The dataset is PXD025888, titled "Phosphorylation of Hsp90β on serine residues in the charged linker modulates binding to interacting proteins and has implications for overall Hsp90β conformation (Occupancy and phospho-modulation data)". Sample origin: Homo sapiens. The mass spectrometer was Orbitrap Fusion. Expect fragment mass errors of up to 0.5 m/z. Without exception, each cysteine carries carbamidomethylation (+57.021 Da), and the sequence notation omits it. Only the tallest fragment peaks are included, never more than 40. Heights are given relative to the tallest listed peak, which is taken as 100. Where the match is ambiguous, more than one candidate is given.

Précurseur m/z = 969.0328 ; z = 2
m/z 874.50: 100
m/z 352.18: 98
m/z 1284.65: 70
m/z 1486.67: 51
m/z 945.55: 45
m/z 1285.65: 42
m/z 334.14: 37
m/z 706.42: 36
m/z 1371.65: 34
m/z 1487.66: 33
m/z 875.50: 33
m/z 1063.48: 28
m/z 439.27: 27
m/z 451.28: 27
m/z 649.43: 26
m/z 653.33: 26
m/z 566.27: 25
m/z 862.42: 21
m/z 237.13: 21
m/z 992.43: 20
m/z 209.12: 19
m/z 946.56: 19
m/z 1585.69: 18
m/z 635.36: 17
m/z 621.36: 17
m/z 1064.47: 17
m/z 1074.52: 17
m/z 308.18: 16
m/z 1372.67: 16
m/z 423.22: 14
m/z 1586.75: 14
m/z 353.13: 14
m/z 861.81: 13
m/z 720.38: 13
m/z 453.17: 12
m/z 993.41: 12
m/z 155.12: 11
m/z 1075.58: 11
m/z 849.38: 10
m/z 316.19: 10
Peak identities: 155.12 (y1 +K(+8.01)) | 439.27 (y4 +GQV) | 649.43 (y6 +PL) | 706.42 (y7 +G) | 874.50 (y9 +PA) | 945.55 (y10 +A) | 1074.52 (y11 +E) | 1284.65 (y13 +PL) | 1371.65 (y14 +S) | 1486.67 (y15 +D) | 862.42 (y17^2+ +HV) | 352.18 (b3 +LTH) | 451.28 (b4 +V) | 566.27 (b5 +D) | 653.33 (b6 +S) | 992.43 (b9 +PLE) | 1063.48 (b10 +A) | 237.13 (y2-NH3) | 334.14 (b3-H2O) | 635.36 (b6-H2O) | 423.22 (a4) | 353.13 (b3 iso1) | 875.50 (y9 iso1) | 946.56 (y10 iso1) | 993.41 (b9 iso1) | 1064.47 (b10 iso1) | 1075.58 (y11 iso1) | 1285.65 (y13 iso1) | 1372.67 (y14 iso1) | 1487.66 (y15 iso1)
Match: LTHVDSPLEAPAGPLGQVK(+8.01) 0.99
Mods: a heavy SILAC label on K19
Chemical formula: C80[13C]6H141N21[15N]2O27
Calculated monoisotopic mass: 1936.0509 Da
Precursor error: +0.1 ppm
Matched intensity: 87%
Backbone bonds with an ion: 12 of 18
Protein match: Extended synaptotagmin-1 (ESYT1, Q9BSJ8)
Location: 958-976
Order taken from the database: L1-T2, P7-L8, P11-A12, P14-L15, G16-V18